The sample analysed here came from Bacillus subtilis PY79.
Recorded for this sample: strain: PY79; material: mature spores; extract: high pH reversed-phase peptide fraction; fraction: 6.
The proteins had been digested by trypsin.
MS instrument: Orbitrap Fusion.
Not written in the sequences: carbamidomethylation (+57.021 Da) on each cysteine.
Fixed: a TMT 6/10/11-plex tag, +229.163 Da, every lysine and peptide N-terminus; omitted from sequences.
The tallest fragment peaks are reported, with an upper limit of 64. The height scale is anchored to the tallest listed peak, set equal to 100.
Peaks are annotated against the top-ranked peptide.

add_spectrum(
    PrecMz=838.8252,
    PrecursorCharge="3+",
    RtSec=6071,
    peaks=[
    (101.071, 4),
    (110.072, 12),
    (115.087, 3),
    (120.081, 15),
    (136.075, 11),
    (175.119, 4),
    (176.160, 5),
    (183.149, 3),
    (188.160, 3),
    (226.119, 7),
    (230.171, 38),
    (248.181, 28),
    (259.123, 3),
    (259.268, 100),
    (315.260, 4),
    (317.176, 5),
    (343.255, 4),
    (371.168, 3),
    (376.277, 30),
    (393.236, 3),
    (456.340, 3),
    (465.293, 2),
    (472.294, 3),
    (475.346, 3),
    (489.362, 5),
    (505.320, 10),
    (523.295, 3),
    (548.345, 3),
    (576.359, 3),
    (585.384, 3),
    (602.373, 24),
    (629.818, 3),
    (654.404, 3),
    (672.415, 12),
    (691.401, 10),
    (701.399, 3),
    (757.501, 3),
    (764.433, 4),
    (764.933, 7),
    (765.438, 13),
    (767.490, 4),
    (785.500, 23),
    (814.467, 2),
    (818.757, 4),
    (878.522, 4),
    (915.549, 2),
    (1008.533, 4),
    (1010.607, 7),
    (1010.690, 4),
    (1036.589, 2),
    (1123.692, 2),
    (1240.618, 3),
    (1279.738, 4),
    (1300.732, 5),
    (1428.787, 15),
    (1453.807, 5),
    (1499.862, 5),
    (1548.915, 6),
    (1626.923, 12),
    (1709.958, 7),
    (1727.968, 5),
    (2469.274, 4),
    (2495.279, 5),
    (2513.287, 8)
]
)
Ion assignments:
| m/z | ion |
|---|---|
| 376.277 | y1 |
| 505.320 | y2 |
| 602.373 | y3 |
| 765.438 | y4 |
| 878.522 | y5 |
| 1036.589 | y7 |
| 343.255 | b1 |
| 456.340 | b2 |
| 585.384 | b3 |
| 672.415 | b4 |
| 785.500 | b5 |
| 1010.607 | b7 |
| 1123.692 | b8 |
| 654.404 | b4-H2O |
| 767.490 | b5-H2O |
| 315.260 | a1 |
| 757.501 | a5 |
| 101.071 | imm. Q |
| 136.075 | imm. Y |
| 230.171 | whole tag |
Top candidate: IIESLPQLGGQLSALYPEK, confident, 99%
PTMs: only the fixed ones | Theoretical neutral mass: 2513.4511 Da | Cleavages seen: 13 of 18 | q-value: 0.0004 | Source protein: Ferredoxin--NADP reductase 2 (yumC, O05268) | Organism: Bacillus subtilis | Observed mass: 2513.454 Da | Residues whose order the peaks leave open: P6-Q7, G9-L12, S13-A14
Apparently also in the isolation window: ENQDKINQVVTWSQAAM(+15.99)EIWEK [z=4] - y3 691.401, b7 1300.732, b8 1428.787, b10 1626.923, b11 1727.968